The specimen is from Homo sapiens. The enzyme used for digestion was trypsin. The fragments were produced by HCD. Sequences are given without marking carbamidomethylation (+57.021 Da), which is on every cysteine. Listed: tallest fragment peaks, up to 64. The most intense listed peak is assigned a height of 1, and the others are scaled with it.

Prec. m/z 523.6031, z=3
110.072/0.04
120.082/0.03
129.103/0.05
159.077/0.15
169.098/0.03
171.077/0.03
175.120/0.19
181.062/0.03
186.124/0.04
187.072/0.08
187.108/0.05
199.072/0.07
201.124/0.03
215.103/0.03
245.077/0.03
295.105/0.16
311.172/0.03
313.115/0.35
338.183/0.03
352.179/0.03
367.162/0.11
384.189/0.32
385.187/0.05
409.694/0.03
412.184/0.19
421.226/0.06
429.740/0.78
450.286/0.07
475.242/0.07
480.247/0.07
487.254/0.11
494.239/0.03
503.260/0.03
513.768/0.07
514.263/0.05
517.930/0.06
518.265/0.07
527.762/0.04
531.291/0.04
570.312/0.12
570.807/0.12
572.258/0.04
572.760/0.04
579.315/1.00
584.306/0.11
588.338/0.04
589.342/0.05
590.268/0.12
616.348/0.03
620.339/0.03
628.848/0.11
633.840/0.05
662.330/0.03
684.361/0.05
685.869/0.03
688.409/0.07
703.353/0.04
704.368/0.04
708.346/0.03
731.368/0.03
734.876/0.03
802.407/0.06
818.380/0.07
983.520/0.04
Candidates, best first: {"[Gln->pyro-Glu]-QSNVIADHRDFKR": "99%"}
Elemental formula: C67H105N23O21; Precursor error: +1.2 ppm; Bond coverage: 7 of 12; Precursor neutral mass: 1567.787 Da; Order not fixed by the main ion series: Q1-S2, I5-A6, H8-D10, F11-K12
Identified fragments:
110.072/0.04 <immonium H>
120.082/0.03 <immonium F>
129.103/0.05 <unassigned>
159.077/0.15 <AD-CO internal>
169.098/0.03 <unassigned>
171.077/0.03 <a2>
175.120/0.19 <y1>
181.062/0.03 <b2-H2O>
186.124/0.04 <unassigned>
187.072/0.08 <AD internal>
187.108/0.05 <unassigned>
199.072/0.07 <b2>
201.124/0.03 <unassigned>
215.103/0.03 <unassigned>
245.077/0.03 <unassigned>
295.105/0.16 <b3-H2O>
311.172/0.03 <unassigned>
313.115/0.35 <b3>
338.183/0.03 <unassigned>
352.179/0.03 <unassigned>
367.162/0.11 <unassigned>
384.189/0.32 <a4>
385.187/0.05 <unassigned>
409.694/0.03 <unassigned>
412.184/0.19 <b4>
421.226/0.06 <y6-NH3++>
429.740/0.78 <y6++>
450.286/0.07 <y3>
475.242/0.07 <unassigned>
480.247/0.07 <unassigned>
487.254/0.11 <y7++>
494.239/0.03 <b9-NH3++>
503.260/0.03 <unassigned>
513.768/0.07 <y8-H2O++>
514.263/0.05 <y8-NH3++>
517.930/0.06 <prec-NH3+++>
518.265/0.07 <prec-NH3+++ 13C>
527.762/0.04 <unassigned>
531.291/0.04 <unassigned>
570.312/0.12 <y9-H2O++>
570.807/0.12 <y9-NH3++>
572.258/0.04 <unassigned>
572.760/0.04 <unassigned>
579.315/1.00 <y9++>
584.306/0.11 <unassigned>
588.338/0.04 <unassigned>
589.342/0.05 <unassigned>
590.268/0.12 <unassigned>
616.348/0.03 <unassigned>
620.339/0.03 <y10-NH3++>
628.848/0.11 <y10++>
633.840/0.05 <unassigned>
662.330/0.03 <unassigned>
684.361/0.05 <unassigned>
685.869/0.03 <y11++>
688.409/0.07 <unassigned>
703.353/0.04 <unassigned>
704.368/0.04 <unassigned>
708.346/0.03 <unassigned>
731.368/0.03 <unassigned>
734.876/0.03 <unassigned>
802.407/0.06 <unassigned>
818.380/0.07 <unassigned>
983.520/0.04 <unassigned>